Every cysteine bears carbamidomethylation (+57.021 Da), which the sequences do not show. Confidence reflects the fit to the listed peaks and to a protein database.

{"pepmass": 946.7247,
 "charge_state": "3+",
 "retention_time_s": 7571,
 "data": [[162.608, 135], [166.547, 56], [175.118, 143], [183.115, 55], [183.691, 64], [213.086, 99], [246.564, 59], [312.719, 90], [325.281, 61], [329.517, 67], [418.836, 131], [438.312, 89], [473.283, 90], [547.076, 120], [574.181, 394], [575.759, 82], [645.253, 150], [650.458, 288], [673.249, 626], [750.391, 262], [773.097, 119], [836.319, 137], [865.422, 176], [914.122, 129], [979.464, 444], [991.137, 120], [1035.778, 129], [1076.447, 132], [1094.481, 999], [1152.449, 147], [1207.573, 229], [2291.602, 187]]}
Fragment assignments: y(1) = 175.118 | b(2) = 213.086 | y(4) = 473.283 | b(5) = 574.181 | a(6) = 645.253 | b(6) = 673.249 | y(6) = 750.391 | b(7) = 836.319 | y(7) = 865.422 | y(8) = 979.464 | y(9) = 1094.481 | b(10) = 1152.449 | y(10) = 1207.573
Best candidate: DPDDMVYCGVYDNSLDNDNYNLAR, near certain, 99%
Modified residues: only the fixed ones; Chemical formula: C118H172N32O46S2; Calculated mass: 2837.1545 Da; Error: -0.8 ppm; Matched intensity: 65%; Bond coverage: 12 of 23

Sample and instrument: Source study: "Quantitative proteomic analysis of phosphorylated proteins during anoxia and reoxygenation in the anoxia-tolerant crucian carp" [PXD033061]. The sample material stems from Carassius carassius. Sample details: material: brain; extract: phosphopeptides (TiO2 enrichment). For digestion, trypsin was used. Instrument for these spectra: Q Exactive.